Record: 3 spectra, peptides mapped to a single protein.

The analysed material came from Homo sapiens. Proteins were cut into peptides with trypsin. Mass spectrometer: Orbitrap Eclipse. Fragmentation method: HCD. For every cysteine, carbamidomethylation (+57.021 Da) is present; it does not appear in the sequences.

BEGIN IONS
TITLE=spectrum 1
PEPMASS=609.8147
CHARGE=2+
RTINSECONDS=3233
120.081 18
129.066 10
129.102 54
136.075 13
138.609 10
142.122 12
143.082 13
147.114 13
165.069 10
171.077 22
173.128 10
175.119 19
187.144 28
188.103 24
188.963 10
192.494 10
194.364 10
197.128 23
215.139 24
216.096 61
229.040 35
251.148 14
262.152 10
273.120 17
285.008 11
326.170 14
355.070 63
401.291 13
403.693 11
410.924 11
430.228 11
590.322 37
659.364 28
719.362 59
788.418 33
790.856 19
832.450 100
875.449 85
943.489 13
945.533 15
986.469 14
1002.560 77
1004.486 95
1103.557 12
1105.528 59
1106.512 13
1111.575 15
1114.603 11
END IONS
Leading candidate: LTESEEELLR
Match probability: 99%
Fragment assignments: 175.119 y1 | 187.144 a2 | 197.128 b2-H2O | 215.139 b2 | 326.170 b3-H2O | 401.291 y3 | 659.364 y5 | 788.418 y6 | 875.449 y7 | 986.469 y8-H2O | 1004.486 y8 | 1105.528 y9
Probable co-eluting peptide: NTGLLESQLSR, 2+, precursor 609.33. Ions: 216.096 b2 | 262.152 y2 | 273.120 b3 | 590.322 y5 | 832.450 y7 | 945.533 y8 | 1002.560 y9

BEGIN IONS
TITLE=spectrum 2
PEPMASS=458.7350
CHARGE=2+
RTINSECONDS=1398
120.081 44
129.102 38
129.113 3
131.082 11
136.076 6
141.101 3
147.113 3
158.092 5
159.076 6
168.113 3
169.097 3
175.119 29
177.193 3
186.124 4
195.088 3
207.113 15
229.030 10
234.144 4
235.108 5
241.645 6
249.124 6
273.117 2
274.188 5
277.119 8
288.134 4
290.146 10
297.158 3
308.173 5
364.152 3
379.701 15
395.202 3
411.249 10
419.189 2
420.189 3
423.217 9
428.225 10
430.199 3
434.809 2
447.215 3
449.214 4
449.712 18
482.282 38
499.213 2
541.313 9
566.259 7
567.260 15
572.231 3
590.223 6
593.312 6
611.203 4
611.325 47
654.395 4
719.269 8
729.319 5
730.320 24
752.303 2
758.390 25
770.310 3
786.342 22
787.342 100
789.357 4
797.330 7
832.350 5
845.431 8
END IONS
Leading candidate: ASFEAHVR
Match probability: 99%
Fragment assignments: 120.081 imm. F | 129.113 imm. R | 131.082 a2 | 158.092 y1-NH3 | 159.076 b2 | 175.119 y1 | 241.645 y4^2 | 274.188 y2 | 288.134 b3-H2O | 297.158 y5-H2O^2 | 308.173 int(AHV) | 364.152 int(SFE) | 379.701 y6^2 | 411.249 y3 | 423.217 y7^2 | 482.282 y4 | 593.312 y5-H2O | 611.325 y5 | 758.390 y6 | 845.431 y7
Probable co-eluting peptide: KGDECELLGHSK, 3+, precursor 458.22. Ions: 147.113 y1 | 186.124 b2 | 234.144 y2 | 428.225 y4 | 541.313 y5 | 590.223 b5 | 654.395 y6 | 719.269 b6 | 832.350 b7

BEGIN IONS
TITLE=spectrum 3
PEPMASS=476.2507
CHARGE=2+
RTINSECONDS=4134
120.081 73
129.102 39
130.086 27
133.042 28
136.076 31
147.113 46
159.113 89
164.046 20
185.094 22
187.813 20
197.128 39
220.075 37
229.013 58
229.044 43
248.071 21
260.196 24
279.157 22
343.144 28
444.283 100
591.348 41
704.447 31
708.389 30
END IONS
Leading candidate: CSLFPSLK
Match probability: 99%
Fragment assignments: 120.081 imm. F | 129.102 y1-H2O | 130.086 y1-NH3 | 133.042 a1 | 147.113 y1 | 185.094 int(PS) | 220.075 a2 | 248.071 b2 | 260.196 y2 | 343.144 b3-H2O | 444.283 y4 | 591.348 y5

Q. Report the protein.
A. Protein ZNF365 (ZNF365, Q70YC5).

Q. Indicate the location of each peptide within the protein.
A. CSLFPSLK (62-69), ASFEAHVR (155-162), LTESEEELLR (236-245).

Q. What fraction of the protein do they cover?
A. 6%, that is 26 of 407 residues.